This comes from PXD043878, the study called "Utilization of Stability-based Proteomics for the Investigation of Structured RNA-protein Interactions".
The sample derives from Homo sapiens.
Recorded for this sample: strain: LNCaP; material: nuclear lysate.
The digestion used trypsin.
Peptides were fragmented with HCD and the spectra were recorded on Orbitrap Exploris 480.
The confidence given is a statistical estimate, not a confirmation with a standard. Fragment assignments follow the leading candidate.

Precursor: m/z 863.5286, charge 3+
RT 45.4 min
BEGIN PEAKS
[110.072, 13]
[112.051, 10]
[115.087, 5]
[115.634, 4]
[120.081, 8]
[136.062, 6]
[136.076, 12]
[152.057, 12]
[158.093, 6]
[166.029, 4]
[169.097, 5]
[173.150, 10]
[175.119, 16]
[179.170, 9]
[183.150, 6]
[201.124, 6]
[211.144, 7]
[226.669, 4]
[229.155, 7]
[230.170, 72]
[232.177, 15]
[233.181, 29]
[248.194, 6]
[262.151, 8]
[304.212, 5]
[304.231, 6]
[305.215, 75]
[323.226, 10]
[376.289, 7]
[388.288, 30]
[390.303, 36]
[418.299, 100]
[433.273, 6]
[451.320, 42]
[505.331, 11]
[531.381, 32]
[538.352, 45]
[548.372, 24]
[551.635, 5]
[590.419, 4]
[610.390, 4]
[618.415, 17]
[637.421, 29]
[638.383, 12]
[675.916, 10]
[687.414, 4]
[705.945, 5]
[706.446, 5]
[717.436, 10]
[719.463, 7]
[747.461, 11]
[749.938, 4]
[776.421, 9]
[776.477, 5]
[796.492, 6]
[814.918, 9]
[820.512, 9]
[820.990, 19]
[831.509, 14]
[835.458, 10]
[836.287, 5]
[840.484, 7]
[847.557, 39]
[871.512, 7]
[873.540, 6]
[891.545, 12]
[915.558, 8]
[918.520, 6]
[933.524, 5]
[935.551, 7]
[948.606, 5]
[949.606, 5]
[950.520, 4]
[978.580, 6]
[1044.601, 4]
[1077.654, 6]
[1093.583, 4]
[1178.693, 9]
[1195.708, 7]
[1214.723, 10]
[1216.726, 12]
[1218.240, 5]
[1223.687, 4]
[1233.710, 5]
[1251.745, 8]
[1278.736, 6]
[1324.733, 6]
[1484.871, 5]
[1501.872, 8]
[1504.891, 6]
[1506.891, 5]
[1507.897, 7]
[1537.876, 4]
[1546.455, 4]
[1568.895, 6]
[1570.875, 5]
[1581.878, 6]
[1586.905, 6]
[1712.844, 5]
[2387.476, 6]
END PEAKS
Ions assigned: 451.32 -> y1 +K[+304.2071], 538.35 -> y2 +S, 637.42 -> y3 +V, 847.56 -> y5 +PI, 948.61 -> y6 +T, 1077.65 -> y7 +E, 1178.69 -> y8 +T, 418.30 -> b1 +[+304.2071]-I, 531.38 -> b2 +I, 618.42 -> b3 +S, 719.46 -> b4 +T, 820.51 -> b5 +T, 891.55 -> b6 +A, 978.58 -> b7 +S, 705.95 -> b8++ +K[+304.2071], 820.99 -> b10++ +TE, 871.51 -> b11++ +T, 873.54 -> b6-H2O, 747.46 -> b9-H2O++, 390.30 -> a1, 590.42 -> a3, 305.22 -> whole tag, 706.45 -> b8++ iso1, 949.61 -> y6 iso1
Sequence: [+304.2071]-IISTTASK[+304.2071]TETPIVSK[+304.2071] - almost certain
Mods: a TMTpro tag on the N-terminus, a TMTpro tag on K8 and a TMTpro tag on K16
Elemental formula: C97[13C]21H205N21[15N]6O35
Protein's organism: Homo sapiens
Order not shown by the fragments: P12-I13